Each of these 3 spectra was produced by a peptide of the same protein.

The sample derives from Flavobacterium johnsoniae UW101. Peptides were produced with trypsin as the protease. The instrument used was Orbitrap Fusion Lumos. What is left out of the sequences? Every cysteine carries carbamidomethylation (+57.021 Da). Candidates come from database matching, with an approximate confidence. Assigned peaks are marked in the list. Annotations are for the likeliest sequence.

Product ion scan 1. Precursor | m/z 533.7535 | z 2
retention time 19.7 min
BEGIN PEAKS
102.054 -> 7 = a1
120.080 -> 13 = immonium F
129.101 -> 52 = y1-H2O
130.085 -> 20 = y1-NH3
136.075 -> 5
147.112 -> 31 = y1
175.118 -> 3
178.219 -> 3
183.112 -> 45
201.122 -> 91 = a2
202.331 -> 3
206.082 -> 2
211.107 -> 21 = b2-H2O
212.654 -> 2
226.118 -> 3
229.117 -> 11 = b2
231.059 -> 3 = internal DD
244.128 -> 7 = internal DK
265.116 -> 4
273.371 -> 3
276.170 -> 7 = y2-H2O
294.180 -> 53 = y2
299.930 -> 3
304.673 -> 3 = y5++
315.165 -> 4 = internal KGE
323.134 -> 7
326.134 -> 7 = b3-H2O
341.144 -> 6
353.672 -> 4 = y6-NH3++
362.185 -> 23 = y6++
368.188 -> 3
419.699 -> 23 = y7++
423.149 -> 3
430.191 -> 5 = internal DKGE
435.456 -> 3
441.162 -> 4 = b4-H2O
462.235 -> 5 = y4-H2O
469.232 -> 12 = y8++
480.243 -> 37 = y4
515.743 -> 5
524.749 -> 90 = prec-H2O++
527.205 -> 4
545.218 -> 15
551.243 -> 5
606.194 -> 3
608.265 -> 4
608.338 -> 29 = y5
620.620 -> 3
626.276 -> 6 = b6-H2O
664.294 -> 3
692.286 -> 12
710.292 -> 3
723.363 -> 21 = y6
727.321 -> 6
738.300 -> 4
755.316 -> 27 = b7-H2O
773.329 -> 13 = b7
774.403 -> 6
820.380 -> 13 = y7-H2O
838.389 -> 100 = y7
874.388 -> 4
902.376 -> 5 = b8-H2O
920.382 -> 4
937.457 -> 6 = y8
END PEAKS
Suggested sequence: EVDDKGEFK
Assignment confidence: 99%

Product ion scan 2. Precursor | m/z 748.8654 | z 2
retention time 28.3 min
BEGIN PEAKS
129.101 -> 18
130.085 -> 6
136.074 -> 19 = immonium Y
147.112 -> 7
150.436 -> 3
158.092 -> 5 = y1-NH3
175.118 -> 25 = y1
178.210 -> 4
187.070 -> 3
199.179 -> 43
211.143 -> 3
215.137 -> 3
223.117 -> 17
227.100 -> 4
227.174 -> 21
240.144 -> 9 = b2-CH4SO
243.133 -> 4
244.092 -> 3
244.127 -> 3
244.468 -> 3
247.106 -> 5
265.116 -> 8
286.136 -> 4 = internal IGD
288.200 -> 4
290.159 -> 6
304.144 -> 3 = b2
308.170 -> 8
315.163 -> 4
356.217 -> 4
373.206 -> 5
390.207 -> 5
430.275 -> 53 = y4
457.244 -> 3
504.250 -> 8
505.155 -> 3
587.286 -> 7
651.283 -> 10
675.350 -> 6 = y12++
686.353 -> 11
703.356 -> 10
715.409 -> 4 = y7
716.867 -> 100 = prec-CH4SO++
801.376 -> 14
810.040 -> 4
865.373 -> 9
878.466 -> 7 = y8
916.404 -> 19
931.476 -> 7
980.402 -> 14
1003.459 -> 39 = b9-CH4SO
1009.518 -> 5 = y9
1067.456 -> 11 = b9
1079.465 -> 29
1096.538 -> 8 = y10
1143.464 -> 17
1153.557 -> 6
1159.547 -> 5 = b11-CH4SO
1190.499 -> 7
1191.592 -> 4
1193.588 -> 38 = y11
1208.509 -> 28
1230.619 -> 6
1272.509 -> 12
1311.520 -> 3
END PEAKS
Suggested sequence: M[+15.9949]RPSMYIGDVGVR
Assignment confidence: 99%

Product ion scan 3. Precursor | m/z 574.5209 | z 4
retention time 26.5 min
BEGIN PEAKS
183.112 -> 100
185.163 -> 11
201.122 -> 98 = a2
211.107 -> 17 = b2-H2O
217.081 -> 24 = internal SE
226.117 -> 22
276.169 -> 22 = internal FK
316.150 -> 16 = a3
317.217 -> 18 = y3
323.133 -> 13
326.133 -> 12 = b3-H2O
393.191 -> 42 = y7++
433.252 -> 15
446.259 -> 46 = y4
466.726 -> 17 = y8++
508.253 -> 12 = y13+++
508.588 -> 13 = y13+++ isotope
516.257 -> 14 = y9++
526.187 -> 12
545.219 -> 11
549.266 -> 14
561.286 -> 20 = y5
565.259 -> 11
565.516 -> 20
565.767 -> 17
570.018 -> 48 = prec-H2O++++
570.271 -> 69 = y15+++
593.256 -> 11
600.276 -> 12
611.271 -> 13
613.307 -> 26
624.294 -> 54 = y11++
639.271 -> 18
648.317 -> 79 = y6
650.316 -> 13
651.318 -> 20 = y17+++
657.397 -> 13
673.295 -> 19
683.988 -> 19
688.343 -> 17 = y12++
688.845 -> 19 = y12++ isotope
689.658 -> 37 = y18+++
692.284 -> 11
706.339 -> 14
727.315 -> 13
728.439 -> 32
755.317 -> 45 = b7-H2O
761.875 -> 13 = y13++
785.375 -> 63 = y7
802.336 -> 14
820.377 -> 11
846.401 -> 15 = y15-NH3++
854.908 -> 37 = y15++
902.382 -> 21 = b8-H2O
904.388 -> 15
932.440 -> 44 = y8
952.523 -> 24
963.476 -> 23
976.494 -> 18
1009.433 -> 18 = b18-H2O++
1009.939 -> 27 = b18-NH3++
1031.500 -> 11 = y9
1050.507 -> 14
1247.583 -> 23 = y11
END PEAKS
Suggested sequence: EVDDKGEFKSEVFHSDEGLK
Assignment confidence: 99%

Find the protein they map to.
DNA gyrase subunit B (gyrB, A5FHP2).

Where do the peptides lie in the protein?
MRPSMYIGDVGVR (26-38), EVDDKGEFK (214-222), EVDDKGEFKSEVFHSDEGLK (214-233).

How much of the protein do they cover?
Sequence coverage: 33/646 residues, 5%.